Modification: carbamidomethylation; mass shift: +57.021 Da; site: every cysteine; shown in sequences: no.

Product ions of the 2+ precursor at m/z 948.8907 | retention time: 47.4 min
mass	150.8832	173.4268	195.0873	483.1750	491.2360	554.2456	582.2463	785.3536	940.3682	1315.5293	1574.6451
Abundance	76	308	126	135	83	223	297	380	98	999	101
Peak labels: [(1315.5293, "y11"), (785.3536, "y6"), (582.2463, "b5"), (554.2456, "a5"), (483.1750, "b4"), (195.0873, "b2"), (1574.6451, "y13"), (940.3682, "b8")]
Putative peptide: HGQCVPTCGDGFYQDR - 0.90
Molecular formula: C78H113N25O27S2; Mass error: -0.6 ppm; Matched intensity: 83%; Source protein: Extracellular matrix organizing protein FRAS1 (FRAS1, Q86XX4); Location: 492-507; Species: Homo sapiens; Measured neutral mass: 1895.767 Da; Residues the ladder does not order: H1-G2, P6-C8, G9-D10, G11-R16

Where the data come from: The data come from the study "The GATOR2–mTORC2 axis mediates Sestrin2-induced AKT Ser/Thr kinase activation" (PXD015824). Sampled organism(s): Homo sapiens. Sample conditions: strain: HepG2; material: cell lysate; extract: anti-Flag pull-down; time: 24 h after adenovirus. The peptides result from digestion with trypsin. Note that the data were acquired on Orbitrap Fusion with HCD fragmentation.